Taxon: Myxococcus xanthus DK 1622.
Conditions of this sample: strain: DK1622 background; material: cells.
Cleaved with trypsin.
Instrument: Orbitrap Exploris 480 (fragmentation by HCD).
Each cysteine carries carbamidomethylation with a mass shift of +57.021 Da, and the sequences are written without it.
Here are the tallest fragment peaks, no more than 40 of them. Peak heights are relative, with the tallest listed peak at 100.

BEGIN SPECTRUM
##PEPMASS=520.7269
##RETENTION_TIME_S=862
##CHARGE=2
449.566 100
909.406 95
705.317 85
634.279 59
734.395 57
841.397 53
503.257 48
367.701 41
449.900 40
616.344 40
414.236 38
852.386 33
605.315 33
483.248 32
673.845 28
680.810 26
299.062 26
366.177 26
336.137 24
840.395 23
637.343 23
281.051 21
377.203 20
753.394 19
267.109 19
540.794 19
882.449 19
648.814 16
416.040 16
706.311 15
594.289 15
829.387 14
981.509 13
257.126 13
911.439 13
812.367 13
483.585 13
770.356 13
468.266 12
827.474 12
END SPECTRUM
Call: MGFADTRNE
How sure: 99%
PTMs: none | Formula: C42H65N13O16S | Protein match: Small ribosomal subunit protein uS4A (rpsD1, Q1D749) | Position in protein: 107-115 | Neutral mass: 1039.439 Da
Explained peaks: 336.137 is b3; 634.279 is y5; 705.317 is y6; 852.386 is y7; 909.406 is y8